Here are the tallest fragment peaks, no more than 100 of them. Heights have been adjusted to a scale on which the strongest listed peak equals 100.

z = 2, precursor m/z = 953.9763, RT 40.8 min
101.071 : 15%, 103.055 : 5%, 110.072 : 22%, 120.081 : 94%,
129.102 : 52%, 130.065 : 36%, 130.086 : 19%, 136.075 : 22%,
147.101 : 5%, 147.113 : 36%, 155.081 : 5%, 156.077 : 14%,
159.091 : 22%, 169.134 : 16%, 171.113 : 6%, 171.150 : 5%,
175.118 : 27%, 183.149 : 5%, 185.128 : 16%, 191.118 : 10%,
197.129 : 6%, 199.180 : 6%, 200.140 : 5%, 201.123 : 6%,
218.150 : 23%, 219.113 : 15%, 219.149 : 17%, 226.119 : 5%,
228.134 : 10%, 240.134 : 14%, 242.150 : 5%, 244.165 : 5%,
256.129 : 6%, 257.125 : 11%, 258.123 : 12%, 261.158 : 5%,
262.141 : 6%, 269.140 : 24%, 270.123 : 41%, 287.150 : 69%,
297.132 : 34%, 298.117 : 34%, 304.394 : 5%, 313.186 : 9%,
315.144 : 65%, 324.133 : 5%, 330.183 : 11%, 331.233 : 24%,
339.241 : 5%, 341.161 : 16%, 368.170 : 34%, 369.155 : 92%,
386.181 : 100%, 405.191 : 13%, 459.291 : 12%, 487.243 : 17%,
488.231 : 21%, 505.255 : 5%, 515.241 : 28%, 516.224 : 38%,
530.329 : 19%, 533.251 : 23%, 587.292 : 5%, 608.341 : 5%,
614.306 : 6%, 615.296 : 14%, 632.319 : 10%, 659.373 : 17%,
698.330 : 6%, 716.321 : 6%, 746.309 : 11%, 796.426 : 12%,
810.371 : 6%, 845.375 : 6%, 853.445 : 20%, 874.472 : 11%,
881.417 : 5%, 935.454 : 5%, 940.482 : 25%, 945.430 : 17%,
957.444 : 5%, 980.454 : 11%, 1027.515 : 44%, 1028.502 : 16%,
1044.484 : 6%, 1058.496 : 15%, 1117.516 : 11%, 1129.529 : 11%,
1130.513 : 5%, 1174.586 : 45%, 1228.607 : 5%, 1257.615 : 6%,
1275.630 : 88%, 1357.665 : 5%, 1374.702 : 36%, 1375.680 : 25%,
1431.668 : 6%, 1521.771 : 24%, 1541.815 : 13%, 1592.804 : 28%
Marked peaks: b3 = 386.181, F immonium = 120.081, b3-NH3 = 369.155, y12 = 1275.630, a2 = 287.150, b2 = 315.144, y1-H2O = 129.102, y11 = 1174.586, y10 = 1027.515, b4-NH3 = 516.224, y13 = 1374.702, y1 = 147.113, b2-NH3 = 298.117, b2-H2O = 297.132, b3-H2O = 368.170, b4-H2O = 515.241, y15 = 1592.804, y9 = 940.482, y14 = 1521.771, y3 = 331.233, b4 = 533.251, y2 = 218.150, W immonium = 159.091, H immonium = 110.072, y8 = 853.445, y1-NH3 = 130.086, y5 = 530.329, y6 = 659.373, int LA = 185.128, a1 = 101.071, int AF = 219.113, b5-NH3 = 615.296, int WAF = 405.191, int WA = 258.123, y7 = 796.426, y4 = 459.291, int AF-CO = 191.118, b5 = 632.319, int AQL = 313.186, b5-H2O = 614.306, y12-H2O = 1257.615, b13-NH3(2+) = 716.321, y2-NH3 = 201.123, int QL = 242.150, y2-H2O = 200.140, y10-H2O(2+) = 505.255, y13-NH3 = 1357.665
Leading candidate: QWAFVTFSSGHEAQLAK (prob. 0.99)
Molecular formula: C88H127N23O25; Error: +0.4 ppm; Source protein: RRM domain-containing protein (PCOR1329_LOCUS14028, A0ABN9QQB8); Residues whose order the peaks leave open: Q1-W2

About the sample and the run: Species sampled: Prorocentrum donghaiense. Sample conditions: material: cells (field phytoplankton); setting: coastal sea, dinoflagellate bloom area; extract: tryptic peptides, high-pH reversed-phase fraction. enzyme=trypsin. MS2 spectra: HCD, acquired on Q Exactive HF.